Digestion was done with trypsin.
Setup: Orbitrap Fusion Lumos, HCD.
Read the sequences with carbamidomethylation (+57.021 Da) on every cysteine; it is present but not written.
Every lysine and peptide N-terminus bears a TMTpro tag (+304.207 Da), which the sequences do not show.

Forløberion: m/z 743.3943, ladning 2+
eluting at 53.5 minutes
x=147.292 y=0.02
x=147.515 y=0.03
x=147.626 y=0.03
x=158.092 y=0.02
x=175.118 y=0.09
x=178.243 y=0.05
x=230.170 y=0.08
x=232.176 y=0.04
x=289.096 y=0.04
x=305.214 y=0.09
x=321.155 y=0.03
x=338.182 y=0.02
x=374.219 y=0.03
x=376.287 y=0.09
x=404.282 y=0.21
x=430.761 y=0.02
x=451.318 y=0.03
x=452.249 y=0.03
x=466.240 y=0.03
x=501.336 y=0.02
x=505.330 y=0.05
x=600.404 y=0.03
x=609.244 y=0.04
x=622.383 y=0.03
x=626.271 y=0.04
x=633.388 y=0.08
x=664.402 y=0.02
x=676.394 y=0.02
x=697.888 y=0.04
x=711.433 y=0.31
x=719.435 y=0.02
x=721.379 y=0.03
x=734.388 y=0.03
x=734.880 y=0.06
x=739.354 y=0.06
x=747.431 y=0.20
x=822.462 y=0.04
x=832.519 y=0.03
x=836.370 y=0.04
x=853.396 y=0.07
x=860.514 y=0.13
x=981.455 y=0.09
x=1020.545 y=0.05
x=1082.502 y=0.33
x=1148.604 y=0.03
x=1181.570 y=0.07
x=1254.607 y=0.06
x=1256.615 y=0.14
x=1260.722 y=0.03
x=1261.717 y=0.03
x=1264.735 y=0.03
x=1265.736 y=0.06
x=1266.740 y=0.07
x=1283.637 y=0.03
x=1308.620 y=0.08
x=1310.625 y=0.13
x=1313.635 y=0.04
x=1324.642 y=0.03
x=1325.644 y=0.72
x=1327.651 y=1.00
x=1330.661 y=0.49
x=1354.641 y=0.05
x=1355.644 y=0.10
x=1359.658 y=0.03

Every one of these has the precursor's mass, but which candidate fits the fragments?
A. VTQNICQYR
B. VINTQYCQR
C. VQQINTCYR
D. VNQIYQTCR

A - VTQNICQYR. The b and y ions that match come to 15 for A, 5 for B, 5 for C and 3 for D.

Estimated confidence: confident
Peaks accounted for: [(158.092, "y1-NH3"), (175.118, "y1"), (305.214, "tag ion"), (321.155, "y2-NH3"), (338.182, "y2"), (376.287, "a1"), (404.282, "b1"), (466.240, "y3"), (505.330, "b2"), (609.244, "y4-NH3"), (626.271, "y4"), (633.388, "b3"), (719.435, "a4"), (734.388, "prec-H2O++"), (734.880, "prec-NH3++"), (739.354, "y5"), (747.431, "b4"), (832.519, "a5"), (836.370, "y6-NH3"), (853.396, "y6"), (860.514, "b5"), (981.455, "y7"), (1020.545, "b6"), (1082.502, "y8"), (1148.604, "b7")]